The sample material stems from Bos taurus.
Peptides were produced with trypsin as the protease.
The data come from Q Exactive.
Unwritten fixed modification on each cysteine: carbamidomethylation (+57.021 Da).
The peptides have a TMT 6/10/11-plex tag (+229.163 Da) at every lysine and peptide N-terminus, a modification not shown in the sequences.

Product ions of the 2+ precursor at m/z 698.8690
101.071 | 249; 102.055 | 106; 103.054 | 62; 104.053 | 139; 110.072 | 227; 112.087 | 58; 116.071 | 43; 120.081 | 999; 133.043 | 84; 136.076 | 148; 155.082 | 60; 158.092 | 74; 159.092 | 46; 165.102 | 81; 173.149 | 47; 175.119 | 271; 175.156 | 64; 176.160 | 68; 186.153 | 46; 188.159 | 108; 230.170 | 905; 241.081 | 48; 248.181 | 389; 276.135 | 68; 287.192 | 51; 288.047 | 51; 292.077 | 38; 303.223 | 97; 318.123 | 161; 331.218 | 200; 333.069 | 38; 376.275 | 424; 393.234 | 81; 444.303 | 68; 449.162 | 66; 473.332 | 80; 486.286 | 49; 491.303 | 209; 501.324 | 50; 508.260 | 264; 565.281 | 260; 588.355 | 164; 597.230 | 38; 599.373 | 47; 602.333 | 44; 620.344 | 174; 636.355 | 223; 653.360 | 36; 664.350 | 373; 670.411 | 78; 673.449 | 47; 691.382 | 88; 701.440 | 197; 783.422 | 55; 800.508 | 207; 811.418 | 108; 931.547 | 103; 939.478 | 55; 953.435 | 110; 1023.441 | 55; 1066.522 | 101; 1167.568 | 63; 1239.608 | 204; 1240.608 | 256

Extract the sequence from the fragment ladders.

Converting the precursor at m/z 698.8690 (2+) to neutral mass gives 1395.723 Da.

The y ladder begins at 19.018 (water plus a proton) and is read from the C-terminus:
y1 175.119: +156.101 = R
y ion 597.230: +422.111 = a gap that this step does not resolve
y ion 953.435: +356.205 = a gap that this step does not resolve
y ion 1066.522: +113.087 = L/I
Gap between the last y ion and the whole peptide (MH+): 330.21 = T with the terminal +229.16

b series, N-terminal end first, starting from the mass of a proton (1.007):
b1 331.218: +330.211 = T with the terminal +229.16
b2 444.303: +113.085 = L/I
b3 501.324: +57.021 = G
b4 588.355: +87.031 = S
b5 701.440: +113.085 = L/I
b6 800.508: +99.068 = V
b7 931.547: +131.039 = M
Gap between the last b ion and the whole peptide (MH+, less water): 447.17 = a gap that this step does not resolve

Joining the ladders at b 931.547 and y 175.119: 291.07 = possibly C(+57.02) + M (order not shown)

Putting the steps together: TLGSLVM<291.07>R. This is not a full sequence. Each L may be isoleucine.

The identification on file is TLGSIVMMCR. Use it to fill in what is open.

291.07 Da is MC(cam), whose residues add up to 291.071.
Whole peptide: calculated 1395.724 Da, measured 1395.723.

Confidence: very high
Marked peaks:
175.119,y1
597.230,y4
953.435,y8
1066.522,y9
331.218,b1
444.303,b2
501.324,b3
588.355,b4
701.440,b5
800.508,b6
931.547,b7
158.092,y1-NH3
318.123,y2-NH3
449.162,y3-NH3
303.223,a1
473.332,a3
673.449,a5
104.053,M immonium
112.087,R-NH3 immonium
133.043,C(cam) immonium
230.170,whole tag